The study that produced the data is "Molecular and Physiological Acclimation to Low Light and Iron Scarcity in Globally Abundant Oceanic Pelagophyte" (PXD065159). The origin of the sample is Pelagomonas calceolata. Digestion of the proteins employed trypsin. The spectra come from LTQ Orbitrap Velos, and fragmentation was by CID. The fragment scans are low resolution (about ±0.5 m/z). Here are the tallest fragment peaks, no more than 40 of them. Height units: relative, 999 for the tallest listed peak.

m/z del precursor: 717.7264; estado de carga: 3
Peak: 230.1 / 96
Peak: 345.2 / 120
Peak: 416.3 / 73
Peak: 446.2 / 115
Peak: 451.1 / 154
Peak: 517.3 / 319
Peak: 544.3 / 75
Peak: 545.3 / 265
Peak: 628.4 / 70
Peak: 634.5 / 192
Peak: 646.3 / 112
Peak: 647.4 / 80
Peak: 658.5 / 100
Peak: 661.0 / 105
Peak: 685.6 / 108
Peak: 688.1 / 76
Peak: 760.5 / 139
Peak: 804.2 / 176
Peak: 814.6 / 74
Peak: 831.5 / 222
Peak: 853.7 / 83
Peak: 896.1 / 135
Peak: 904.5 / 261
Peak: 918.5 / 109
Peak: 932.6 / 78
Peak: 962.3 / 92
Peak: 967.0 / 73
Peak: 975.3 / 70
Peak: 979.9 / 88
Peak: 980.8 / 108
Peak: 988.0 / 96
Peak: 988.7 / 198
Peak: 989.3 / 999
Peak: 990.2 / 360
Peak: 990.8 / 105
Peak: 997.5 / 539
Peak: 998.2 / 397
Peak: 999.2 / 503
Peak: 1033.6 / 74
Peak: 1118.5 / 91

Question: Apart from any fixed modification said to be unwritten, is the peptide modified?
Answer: Yes; a TMT 6/10/11-plex tag on the N-terminus and a TMT 6/10/11-plex tag on K13.

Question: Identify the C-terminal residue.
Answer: Arginine, written R.

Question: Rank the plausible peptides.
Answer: [TMT6plex]-DTVTNASAETTIK[TMT6plex]ADR [99%]

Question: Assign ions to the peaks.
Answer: 932.6 y_6, 1033.6 y_7, 804.2 y_13++, 853.7 y_14++, 345.2 b_1, 446.2 b_2, 545.3 b_3, 646.3 b_4, 760.5 b_5, 918.5 b_7, 1118.5 b_9, 896.1 b_13++, 989.3 b_15++, 814.6 y_5-NH3, 628.4 b_4-H2O, 517.3 a_3, 661.0 y_10++ or b_11++, 831.5 y_5 or b_6